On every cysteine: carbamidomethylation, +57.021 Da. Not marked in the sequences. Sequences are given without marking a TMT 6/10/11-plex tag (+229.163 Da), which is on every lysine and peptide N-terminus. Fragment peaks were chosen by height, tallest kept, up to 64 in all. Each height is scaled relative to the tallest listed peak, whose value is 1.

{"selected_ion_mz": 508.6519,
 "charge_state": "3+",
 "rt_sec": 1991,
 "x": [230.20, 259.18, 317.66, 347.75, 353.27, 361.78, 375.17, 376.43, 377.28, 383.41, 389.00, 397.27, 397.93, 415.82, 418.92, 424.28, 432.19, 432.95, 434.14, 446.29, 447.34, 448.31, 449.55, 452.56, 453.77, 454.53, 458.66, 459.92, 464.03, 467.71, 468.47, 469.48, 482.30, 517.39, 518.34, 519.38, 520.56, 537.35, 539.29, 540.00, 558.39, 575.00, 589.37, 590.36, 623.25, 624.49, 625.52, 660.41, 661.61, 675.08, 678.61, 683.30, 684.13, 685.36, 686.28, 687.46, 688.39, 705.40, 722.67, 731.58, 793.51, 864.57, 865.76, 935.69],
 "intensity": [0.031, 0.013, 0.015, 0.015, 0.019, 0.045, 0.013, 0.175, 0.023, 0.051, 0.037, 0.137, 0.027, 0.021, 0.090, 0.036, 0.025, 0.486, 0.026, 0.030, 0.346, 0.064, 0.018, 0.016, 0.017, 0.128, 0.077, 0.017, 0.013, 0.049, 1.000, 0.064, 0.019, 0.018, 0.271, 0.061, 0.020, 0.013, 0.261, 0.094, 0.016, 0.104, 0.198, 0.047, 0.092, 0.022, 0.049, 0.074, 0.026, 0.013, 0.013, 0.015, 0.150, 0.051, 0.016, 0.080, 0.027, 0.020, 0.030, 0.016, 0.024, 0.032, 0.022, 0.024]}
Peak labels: 376.43 (y1), 447.34 (y2), 518.34 (y3), 589.37 (y4), 660.41 (y5), 361.78 (b5^2), 793.51 (b6), 397.27 (b6^2), 864.57 (b7), 432.95 (b7^2), 935.69 (b8), 468.47 (b8^2), 539.29 (b10^2), 575.00 (b11^2), 705.40 (b5-17), 377.28 (y1+i), 448.31 (y2+i), 519.38 (y3+i), 590.36 (y4+i), 661.61 (y5+i), 865.76 (b7+i)
Proposed peptide: RPAPAAAAAAAK (99%)
PTMs: only the fixed ones | Theoretical neutral mass: 1522.9349 Da | Precursor mass error: -0.7 ppm | Intensity explained: 68% | Bond coverage: 7 of 11 | Source protein: Uncharacterized protein (PECAL_1P23700, A0A8J2S848) | Taxon: Pelagomonas calceolata | Observed mass: 1522.934 Da | Residues the ladder does not order: R1-A5

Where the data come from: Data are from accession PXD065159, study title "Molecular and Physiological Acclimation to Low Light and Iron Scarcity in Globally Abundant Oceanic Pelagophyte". The analysed material came from Pelagomonas calceolata. The study examines how the marine pelagophyte Pelagomonas calceolata acclimates to combined iron and light limitation. Cultures grown at high or low light and iron replete, deplete, or iron-resupplied were sampled at day and night for TMT-labelled proteomics, pooled into five TMT 10-plex sets with internal reference channels and fractionated by high-pH chromatography. The sample: strain: CCMP1756; material: cells; medium: Aquil synthetic seawater; mixed conditions: iron replete, deplete and resupply at high and low light, day and night, plus pooled reference; fraction: 4. The enzyme used for digestion was trypsin. Spectra from LTQ Orbitrap Velos, fragmentation method CID. Fragments were measured at unit resolution, so match them within 0.5 m/z.